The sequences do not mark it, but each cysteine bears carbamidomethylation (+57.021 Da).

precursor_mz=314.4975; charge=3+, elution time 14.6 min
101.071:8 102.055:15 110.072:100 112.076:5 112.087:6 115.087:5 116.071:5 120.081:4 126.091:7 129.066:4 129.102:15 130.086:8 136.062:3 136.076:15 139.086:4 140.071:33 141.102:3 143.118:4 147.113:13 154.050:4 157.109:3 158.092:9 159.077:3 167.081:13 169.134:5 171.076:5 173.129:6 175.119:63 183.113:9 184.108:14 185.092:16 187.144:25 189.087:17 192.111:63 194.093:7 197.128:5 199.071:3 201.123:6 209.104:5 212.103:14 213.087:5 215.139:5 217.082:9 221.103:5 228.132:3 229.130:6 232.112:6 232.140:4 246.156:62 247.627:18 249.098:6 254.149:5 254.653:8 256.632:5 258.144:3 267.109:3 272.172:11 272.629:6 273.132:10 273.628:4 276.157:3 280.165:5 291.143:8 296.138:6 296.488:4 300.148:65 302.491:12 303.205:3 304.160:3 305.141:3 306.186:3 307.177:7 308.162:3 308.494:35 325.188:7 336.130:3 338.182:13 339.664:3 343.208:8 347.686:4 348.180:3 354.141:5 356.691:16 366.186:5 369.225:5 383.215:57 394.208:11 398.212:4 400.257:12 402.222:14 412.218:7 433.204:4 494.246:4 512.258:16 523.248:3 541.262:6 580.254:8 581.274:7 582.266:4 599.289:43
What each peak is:
175.119	y1 +R
246.156	y2 +A
383.215	y3 +H
192.111	y3++
512.258	y4 +E
256.632	y4++
599.289	y5 +S
300.148	y5++
356.691	y6++ +L
157.109	y1-H2O
158.092	y1-NH3
229.130	y2-NH3
366.186	y3-NH3
494.246	y4-H2O
247.627	y4-H2O++
581.274	y5-H2O
582.266	y5-NH3
291.143	y5-H2O++
347.686	y6-H2O++
348.180	y6-NH3++
398.212	y7-H2O++
212.103	b2-H2O
213.087	b2-NH3
325.188	b3-H2O
412.218	b4-H2O
541.262	b5-H2O
339.664	b6-H2O++
101.071	a1
308.494	prec-H2O+++
173.129	LS-CO internal
183.113	LS-H2O internal
187.144	TL-CO internal
189.087	SE-CO internal
197.128	TL-H2O internal
199.071	SE-H2O internal
201.123	LS internal
209.104	HA internal
215.139	TL internal
217.082	SE internal
249.098	EH-H2O internal
267.109	EH internal
336.130	SEH-H2O internal
354.141	SEH internal
102.055	imm(E)
110.072	imm(H)
112.087	imm(R-NH3)
Potential peptides: {"QTLSEHAR": "secure"}
Modified residues: none; Elemental formula: C38H64N14O14; Theoretical neutral mass: 940.4726 Da; Mass error: -2.1 ppm; Share of listed intensity explained: 67%; Backbone bonds with an ion: 6 of 7; Order not shown by the fragments: Q1-T2

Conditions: The sample comes from Homo sapiens. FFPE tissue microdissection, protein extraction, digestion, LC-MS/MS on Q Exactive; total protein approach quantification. Recorded for this sample: material: colorectal tissue, microdissected cells (FFPE); clinical group: adenoma. Digestion: trypsin. Note that fragmentation was by HCD.